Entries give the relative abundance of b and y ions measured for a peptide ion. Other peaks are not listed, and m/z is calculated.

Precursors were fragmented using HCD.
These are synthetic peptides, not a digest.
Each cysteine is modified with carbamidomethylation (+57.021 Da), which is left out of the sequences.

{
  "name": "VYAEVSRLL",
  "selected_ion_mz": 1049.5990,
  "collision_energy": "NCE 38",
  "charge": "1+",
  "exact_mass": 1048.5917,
  "MZ": [245.186, 263.139, 334.176, 463.219, 488.319, 562.287, 587.388, 805.420],
  "rel_int": [11, 100, 64, 83, 14, 12, 26, 36],
  "ion": ["y2", "b2", "b3", "b4", "y4", "b5", "y5", "b7"]
}

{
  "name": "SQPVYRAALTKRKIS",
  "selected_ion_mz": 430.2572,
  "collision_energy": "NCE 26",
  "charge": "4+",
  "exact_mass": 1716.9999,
  "MZ": [106.050, 216.098, 219.134, 316.216, 347.229, 366.740, 381.916, 412.219, 423.282, 436.270, 469.293, 494.319, 501.644, 503.330, 538.326, 572.370, 631.425, 653.901, 703.436, 732.473, 845.557],
  "rel_int": [1, 10, 1, 1, 1, 1, 1, 1, 1, 1, 1, 1, 100, 1, 1, 1, 1, 2, 1, 1, 1],
  "ion": ["y1", "b2", "y2", "y5++", "y3", "y6++", "y10+++", "b4", "y7++", "y11+++", "y12+++", "y9++", "y13+++", "y4", "b14+++", "y10++", "y5", "y11++", "y12++", "y6", "y7"]
}

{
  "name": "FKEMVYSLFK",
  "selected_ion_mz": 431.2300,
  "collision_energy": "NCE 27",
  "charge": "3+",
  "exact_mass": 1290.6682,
  "MZ": [147.113, 204.136, 247.652, 268.630, 276.171, 294.181, 329.184, 378.718, 405.213, 407.265, 444.238, 494.297, 536.254, 572.807, 635.322, 657.361, 756.429, 798.385, 885.417, 887.470, 1016.512],
  "rel_int": [21, 1, 3, 2, 22, 57, 15, 1, 13, 23, 1, 100, 37, 4, 30, 88, 7, 2, 1, 1, 1],
  "ion": ["y1", "y3++", "y4++", "b4++", "b2", "y2", "y5++", "y6++", "b3", "y3", "y7++", "y4", "b4", "y9++", "b5", "y5", "y6", "b6", "b7", "y7", "y8"]
}

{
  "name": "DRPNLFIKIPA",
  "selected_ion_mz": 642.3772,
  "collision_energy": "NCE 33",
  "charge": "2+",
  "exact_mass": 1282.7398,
  "MZ": [187.108, 272.135, 298.661, 300.192, 372.195, 428.287, 428.737, 483.231, 492.785, 549.327, 596.315, 597.853, 743.383, 856.468, 984.562, 1097.647],
  "rel_int": [100, 2, 1, 7, 3, 1, 1, 1, 1, 40, 7, 2, 17, 40, 31, 33],
  "ion": ["y2", "b2", "b5++", "y3", "b6++", "y4", "b7++", "b4", "b8++", "b9++", "b5", "b10++", "b6", "b7", "b8", "b9"]
}

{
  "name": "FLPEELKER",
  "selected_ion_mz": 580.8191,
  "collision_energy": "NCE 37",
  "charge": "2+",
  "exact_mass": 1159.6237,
  "MZ": [175.119, 261.160, 273.174, 304.162, 337.695, 402.217, 432.257, 450.743, 507.285, 545.341, 674.383, 803.426, 900.479, 1013.563],
  "rel_int": [17, 7, 1, 6, 1, 5, 12, 84, 2, 23, 50, 46, 100, 1],
  "ion": ["y1", "b2", "y4++", "y2", "y5++", "y6++", "y3", "y7++", "y8++", "y4", "y5", "y6", "y7", "y8"]
}

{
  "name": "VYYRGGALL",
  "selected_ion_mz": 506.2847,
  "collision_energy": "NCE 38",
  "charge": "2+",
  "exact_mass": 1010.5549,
  "MZ": [132.102, 245.186, 263.139, 320.166, 426.202, 582.303, 586.367, 696.346, 749.430, 767.383, 880.468, 912.494],
  "rel_int": [59, 13, 11, 4, 1, 11, 7, 18, 99, 100, 21, 53],
  "ion": ["y1", "y2", "b2", "b5++", "b3", "b4", "y6", "b6", "y7", "b7", "b8", "y8"]
}

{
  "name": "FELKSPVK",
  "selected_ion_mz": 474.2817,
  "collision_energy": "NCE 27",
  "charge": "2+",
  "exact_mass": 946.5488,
  "MZ": [147.113, 246.181, 277.118, 336.226, 343.234, 351.695, 390.202, 400.747, 430.266, 518.297, 558.361, 605.329, 671.445, 702.382, 800.488, 801.451],
  "rel_int": [31, 2, 63, 12, 12, 7, 8, 12, 26, 4, 26, 7, 100, 4, 22, 25],
  "ion": ["y1", "y2", "b2", "y6++", "y3", "b6++", "b3", "y7++", "y4", "b4", "y5", "b5", "y6", "b6", "y7", "b7"]
}

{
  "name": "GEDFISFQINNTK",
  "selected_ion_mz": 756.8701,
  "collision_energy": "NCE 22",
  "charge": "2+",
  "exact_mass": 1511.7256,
  "MZ": [147.113, 187.071, 248.160, 302.098, 362.203, 449.167, 476.246, 476.248, 532.790, 562.251, 589.330, 606.325, 649.283, 663.838, 717.389, 728.359, 796.351, 864.457, 924.410, 951.489, 1037.494, 1064.573, 1211.642],
  "rel_int": [6, 7, 5, 18, 7, 30, 21, 21, 3, 36, 17, 3, 9, 5, 24, 9, 6, 29, 7, 100, 5, 25, 4],
  "ion": ["y1", "b2", "y2", "b3", "y3", "b4", "y4", "y8++", "y9++", "b5", "y5", "y10++", "b6", "y11++", "y6", "y12++", "b7", "y7", "b8", "y8", "b9", "y9", "y10"]
}